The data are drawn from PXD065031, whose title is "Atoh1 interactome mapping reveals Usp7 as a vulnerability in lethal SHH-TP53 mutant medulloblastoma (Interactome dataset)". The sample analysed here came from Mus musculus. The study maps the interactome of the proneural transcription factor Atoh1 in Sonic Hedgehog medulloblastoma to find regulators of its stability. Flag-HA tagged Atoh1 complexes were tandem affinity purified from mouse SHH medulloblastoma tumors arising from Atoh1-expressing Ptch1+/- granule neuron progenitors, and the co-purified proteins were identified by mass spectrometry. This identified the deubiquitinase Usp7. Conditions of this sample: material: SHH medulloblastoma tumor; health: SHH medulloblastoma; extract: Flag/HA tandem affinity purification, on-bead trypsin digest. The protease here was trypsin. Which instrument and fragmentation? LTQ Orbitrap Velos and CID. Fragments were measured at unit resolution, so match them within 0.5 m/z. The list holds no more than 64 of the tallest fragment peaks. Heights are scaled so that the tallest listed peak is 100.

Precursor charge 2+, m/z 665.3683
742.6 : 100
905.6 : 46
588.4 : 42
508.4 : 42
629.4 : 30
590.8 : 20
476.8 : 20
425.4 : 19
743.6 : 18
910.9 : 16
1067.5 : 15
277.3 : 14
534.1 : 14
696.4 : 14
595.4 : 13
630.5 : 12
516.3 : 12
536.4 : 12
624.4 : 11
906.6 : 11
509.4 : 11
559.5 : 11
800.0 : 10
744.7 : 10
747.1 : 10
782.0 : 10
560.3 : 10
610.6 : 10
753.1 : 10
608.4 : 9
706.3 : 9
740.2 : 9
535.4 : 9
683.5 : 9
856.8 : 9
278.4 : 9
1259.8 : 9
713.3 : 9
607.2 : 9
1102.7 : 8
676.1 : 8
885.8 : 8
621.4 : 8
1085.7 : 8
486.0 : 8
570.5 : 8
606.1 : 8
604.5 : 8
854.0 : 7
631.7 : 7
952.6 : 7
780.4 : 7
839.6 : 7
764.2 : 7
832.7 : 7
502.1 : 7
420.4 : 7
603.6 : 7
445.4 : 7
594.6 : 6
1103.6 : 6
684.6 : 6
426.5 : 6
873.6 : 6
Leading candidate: unknown
Neutral mass: 1328.722 Da